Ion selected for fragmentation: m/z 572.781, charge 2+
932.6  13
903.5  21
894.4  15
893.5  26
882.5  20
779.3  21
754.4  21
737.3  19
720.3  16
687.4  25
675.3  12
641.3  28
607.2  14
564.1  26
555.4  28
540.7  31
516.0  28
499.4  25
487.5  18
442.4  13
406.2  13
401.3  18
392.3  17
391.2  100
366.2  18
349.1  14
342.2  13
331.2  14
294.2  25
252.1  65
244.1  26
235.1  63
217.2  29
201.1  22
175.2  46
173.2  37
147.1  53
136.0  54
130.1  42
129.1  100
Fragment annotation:
129.1  y1-H2O
147.1  y1
235.1  b2-NH3
252.1  b2
294.2  y2
349.1  b3-NH3
366.2  b3
391.2  y3
392.3  y3 13C
406.2  b4-NH3
516.0  y9²⁺
564.1  parent-H2O²⁺
641.3  b6
737.3  b7-NH3
754.4  b7
779.3  y7
893.5  y8
894.4  y8 13C
Candidate peptides:
* NHNGSMLPFK (firm, 99%)
Mods: none
Molecular formula: C50H77N15O14S
Calculated mass: 1143.5495 Da
Explained intensity: 55%
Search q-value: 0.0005
Organism: Homo sapiens
Stretches of unproven order: G4-M6

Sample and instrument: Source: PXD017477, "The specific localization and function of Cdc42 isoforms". Sample from Homo sapiens. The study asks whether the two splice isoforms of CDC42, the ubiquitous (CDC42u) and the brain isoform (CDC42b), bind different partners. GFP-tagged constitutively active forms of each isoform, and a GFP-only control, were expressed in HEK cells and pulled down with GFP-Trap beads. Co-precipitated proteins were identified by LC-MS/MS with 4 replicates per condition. Proteins were subjected to digestion with trypsin. The mass spectrometer used was Orbitrap Fusion, with HCD as the fragmentation method. The fragment scans are low resolution (about ±0.5 m/z).